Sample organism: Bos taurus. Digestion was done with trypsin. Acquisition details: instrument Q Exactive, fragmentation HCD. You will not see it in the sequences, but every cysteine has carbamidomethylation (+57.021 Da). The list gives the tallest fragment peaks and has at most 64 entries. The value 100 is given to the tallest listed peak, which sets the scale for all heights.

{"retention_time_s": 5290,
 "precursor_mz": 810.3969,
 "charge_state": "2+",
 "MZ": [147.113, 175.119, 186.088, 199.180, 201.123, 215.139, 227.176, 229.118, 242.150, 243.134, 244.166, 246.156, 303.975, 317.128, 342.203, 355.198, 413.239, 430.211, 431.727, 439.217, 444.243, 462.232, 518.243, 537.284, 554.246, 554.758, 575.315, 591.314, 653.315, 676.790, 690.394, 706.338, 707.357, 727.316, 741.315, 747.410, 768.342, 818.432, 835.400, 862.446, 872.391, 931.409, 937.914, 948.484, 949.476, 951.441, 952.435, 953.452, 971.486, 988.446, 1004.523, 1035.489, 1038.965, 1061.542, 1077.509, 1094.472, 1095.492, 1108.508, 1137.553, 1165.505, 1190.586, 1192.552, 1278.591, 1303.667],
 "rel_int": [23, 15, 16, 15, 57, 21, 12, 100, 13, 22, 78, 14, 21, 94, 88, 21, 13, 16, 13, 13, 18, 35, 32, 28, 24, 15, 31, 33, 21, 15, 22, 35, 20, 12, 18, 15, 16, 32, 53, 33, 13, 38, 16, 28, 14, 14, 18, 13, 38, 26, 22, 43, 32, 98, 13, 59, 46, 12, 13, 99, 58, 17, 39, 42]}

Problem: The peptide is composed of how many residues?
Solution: Length: 14 residues.

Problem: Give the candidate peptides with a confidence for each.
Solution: MGQLEGWQVFAEPK - 0.99

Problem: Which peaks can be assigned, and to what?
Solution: y1+ (147.113) | y2+ (244.166) | y4+ (444.243) | y5+ (591.314) | y8+ (1004.523) | y9+ (1061.542) | y10+ (1190.586) | y11+ (1303.667) | b3+ (317.128) | b4+ (430.211) | y3-H2O+ (355.198) | y12-H2O++ (707.357)
Likely interfering peptide: DLLIAYYDVDYEK/2 at m/z 810.40, with b2+ (229.118) | b3+ (342.203) | y3+ (439.217) | y4+ (554.246) | y5+ (653.315) | y6+ (768.342) | y7+ (931.409) | y8+ (1094.472) | y9+ (1165.505) | y10+ (1278.591)